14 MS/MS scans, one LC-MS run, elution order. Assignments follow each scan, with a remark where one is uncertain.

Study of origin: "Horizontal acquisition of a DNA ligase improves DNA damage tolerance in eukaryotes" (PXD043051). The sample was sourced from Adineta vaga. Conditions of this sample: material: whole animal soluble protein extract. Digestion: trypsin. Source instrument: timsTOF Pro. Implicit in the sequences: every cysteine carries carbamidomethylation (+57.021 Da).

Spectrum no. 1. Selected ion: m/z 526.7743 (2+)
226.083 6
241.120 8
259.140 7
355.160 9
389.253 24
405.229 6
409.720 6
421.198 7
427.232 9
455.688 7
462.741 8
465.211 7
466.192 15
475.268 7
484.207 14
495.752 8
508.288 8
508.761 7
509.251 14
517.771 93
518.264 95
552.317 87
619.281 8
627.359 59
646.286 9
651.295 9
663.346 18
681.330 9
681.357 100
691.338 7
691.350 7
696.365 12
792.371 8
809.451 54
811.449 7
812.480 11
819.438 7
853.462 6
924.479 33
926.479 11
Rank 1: QDKEYLTR - 95%
Explained intensity: 68%
Peak assignments: 226.083: b2-H2O; 259.140: y2-NH3; 355.160: b3-NH3; 389.253: y3; 405.229: y6++; 462.741: y7++; 484.207: b4-NH3; 517.771: p-H2O++; 518.264: p-NH3++; 552.317: y4; 646.286: b5-H2O; 663.346: y5-H2O; 681.357: y5; 809.451: y6; 924.479: y7

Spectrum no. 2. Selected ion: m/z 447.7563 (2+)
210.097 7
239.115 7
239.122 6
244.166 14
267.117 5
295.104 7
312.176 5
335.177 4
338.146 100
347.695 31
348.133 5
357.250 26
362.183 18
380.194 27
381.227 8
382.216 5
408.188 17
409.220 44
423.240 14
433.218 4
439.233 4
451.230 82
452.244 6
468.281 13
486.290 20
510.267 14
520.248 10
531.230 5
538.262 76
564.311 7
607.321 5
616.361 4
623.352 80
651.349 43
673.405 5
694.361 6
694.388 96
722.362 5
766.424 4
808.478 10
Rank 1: SLAHELPK - 90%
Explained intensity: 83%
Peak assignments: 244.166: y2; 312.176: y5++; 338.146: int. AHE; 347.695: y6++; 357.250: y3; 362.183: int. HEL-H2O; 380.194: int. HEL; 381.227: a4; 409.220: b4; 451.230: int. LAHE; 468.281: y4-H2O; 486.290: y4; 510.267: a5; 520.248: b5-H2O; 538.262: b5; 623.352: y5; 651.349: b6; 694.388: y6

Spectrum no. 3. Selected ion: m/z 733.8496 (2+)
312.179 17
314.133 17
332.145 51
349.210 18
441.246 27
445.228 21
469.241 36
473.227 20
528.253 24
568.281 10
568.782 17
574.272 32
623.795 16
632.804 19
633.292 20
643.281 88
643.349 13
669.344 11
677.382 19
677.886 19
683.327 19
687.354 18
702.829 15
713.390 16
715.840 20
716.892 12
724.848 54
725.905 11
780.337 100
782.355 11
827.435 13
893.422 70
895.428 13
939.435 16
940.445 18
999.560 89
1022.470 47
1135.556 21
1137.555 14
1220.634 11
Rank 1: no reliable match

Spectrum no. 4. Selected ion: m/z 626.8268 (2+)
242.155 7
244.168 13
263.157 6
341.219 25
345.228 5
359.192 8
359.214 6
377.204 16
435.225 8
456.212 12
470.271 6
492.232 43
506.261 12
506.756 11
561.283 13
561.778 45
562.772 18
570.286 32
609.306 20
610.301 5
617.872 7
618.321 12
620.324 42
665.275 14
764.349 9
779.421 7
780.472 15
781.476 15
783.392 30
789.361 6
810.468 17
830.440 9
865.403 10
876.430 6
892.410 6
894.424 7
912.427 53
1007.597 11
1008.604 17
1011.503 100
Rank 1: IQVEYRSETK - 65%
Peak assignments: 341.219: b3; 359.192: y3-H2O; 377.204: y3; 506.261: y8++; 561.283: y9-H2O++; 561.778: y9-NH3++; 570.286: y9++; 618.321: p-NH3++; 783.392: y6; 894.424: y7-H2O; 912.427: y7; 1011.503: y8

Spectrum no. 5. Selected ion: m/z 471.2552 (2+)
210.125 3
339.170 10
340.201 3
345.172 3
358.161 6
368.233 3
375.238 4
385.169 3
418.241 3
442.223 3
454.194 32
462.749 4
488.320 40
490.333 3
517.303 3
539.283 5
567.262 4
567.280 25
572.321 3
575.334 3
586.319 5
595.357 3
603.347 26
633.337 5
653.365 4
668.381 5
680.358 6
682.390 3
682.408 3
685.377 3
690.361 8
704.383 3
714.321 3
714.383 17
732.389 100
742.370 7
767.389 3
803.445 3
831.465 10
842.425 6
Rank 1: [-17.0265]-QINDILSR - 65%
Peak assignments: 339.170: b3; 375.238: y3; 454.194: b4; 462.749: p-NH3++; 488.320: y4; 539.283: a5; 567.280: b5; 586.319: y5-NH3; 603.347: y5; 680.358: b6; 767.389: b7

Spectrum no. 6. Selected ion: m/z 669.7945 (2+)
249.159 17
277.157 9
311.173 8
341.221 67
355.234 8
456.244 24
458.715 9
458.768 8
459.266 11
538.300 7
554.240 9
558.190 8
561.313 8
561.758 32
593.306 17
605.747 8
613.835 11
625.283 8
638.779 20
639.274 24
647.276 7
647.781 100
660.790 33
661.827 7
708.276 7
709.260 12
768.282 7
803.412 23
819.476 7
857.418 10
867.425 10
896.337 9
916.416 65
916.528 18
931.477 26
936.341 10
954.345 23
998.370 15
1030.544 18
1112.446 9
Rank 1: unassigned

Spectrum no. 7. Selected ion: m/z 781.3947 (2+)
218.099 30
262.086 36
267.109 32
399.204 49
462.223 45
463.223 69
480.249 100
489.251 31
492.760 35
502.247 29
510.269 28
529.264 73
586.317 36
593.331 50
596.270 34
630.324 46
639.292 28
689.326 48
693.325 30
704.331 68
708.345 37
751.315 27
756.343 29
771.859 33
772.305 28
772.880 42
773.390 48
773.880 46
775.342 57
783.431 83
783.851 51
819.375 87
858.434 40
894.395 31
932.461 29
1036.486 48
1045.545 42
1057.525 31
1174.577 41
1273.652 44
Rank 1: KCVELIDEIAEDK - 99%
Explained intensity: 28%
Peak assignments: 462.223: y4; 586.317: b10++; 630.324: b5; 708.345: b12++; 772.880: p-NH3++; 819.375: y7; 858.434: b7; 932.461: y8; 1045.545: y9; 1174.577: y10; 1273.652: y11

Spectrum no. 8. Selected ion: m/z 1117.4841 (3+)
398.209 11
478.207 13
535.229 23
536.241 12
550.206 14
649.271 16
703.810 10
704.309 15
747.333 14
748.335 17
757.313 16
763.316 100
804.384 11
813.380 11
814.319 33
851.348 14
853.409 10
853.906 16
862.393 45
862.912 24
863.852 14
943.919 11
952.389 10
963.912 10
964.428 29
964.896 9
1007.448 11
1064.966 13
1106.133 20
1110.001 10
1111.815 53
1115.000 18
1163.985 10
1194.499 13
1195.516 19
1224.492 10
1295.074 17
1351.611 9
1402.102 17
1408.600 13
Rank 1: no reliable match

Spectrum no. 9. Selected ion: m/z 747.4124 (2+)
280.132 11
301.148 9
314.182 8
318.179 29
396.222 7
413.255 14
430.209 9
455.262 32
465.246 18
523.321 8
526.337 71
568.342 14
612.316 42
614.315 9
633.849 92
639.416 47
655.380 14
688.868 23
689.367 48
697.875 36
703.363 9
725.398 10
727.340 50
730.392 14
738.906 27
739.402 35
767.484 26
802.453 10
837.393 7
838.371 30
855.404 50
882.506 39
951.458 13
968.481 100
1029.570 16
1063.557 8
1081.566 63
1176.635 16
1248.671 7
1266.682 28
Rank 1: IRDLIRDFFNGK - 35%
Peak assignments: 301.148: y3-NH3; 318.179: y3; 465.246: y4; 612.316: y5; 727.340: y6; 738.906: p-NH3++; 739.402: p-NH3++ isotope; 767.484: b6; 882.506: b7; 1029.570: b8; 1176.635: b9

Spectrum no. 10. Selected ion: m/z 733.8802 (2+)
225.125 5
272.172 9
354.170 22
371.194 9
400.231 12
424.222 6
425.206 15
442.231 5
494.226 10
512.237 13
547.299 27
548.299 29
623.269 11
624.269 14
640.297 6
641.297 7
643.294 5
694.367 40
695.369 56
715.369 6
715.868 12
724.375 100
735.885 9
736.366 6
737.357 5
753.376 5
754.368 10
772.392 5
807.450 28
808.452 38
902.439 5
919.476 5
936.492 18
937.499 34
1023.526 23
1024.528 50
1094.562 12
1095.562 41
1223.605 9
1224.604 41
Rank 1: [-17.0265]-QIRDYLFNSSLK - 45%
Peak assignments: 225.125: b2; 548.299: y5; 641.297: b5-H2O; 695.369: y6; 772.392: b6; 808.452: y7; 902.439: b7-NH3; 919.476: b7

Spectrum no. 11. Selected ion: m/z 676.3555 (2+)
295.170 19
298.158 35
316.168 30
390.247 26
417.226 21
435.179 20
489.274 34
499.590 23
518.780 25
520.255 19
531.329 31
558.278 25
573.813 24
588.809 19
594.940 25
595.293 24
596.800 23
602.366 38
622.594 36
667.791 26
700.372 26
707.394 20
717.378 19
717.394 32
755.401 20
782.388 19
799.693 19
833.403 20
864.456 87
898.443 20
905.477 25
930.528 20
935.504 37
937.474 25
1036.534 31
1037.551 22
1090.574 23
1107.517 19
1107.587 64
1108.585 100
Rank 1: MIATAFDLSLGGR - 98%
Explained intensity: 41%
Peak assignments: 298.158: b3-H2O; 316.168: b3; 417.226: b4; 489.274: y5; 518.780: y10++; 602.366: y6; 700.372: y7-NH3; 717.394: y7; 864.456: y8; 935.504: y9; 1036.534: y10; 1090.574: y11-NH3; 1107.587: y11

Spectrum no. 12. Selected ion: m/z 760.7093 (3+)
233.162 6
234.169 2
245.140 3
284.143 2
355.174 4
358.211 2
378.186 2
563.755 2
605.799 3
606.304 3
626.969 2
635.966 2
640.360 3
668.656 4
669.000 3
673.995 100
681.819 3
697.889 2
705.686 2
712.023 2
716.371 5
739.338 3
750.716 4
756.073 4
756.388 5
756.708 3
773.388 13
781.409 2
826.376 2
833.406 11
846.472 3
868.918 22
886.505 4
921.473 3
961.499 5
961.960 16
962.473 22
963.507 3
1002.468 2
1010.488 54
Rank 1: no reliable match

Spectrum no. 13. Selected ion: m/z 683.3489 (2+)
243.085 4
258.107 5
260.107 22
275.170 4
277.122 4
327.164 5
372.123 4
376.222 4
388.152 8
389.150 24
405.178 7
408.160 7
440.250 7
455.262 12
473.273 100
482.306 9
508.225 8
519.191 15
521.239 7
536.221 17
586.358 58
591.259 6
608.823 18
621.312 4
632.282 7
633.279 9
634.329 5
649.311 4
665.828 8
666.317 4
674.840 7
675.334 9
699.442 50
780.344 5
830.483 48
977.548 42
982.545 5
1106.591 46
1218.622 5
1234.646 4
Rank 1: CVEFIQTINNK - 80%
Peak assignments: 260.107: b2; 389.150: b3; 508.225: a4; 536.221: b4; 621.312: a5; 649.311: b5; 674.840: p-NH3++; 830.483: y7; 977.548: y8; 1106.591: y9

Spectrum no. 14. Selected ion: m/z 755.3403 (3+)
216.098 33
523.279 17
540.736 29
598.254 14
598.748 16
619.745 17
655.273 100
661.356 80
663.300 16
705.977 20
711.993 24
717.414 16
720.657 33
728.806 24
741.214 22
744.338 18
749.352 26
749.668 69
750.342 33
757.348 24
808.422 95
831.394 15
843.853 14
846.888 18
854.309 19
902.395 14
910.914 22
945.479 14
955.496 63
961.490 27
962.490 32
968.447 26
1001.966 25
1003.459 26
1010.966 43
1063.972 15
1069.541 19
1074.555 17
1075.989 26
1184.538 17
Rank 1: unknown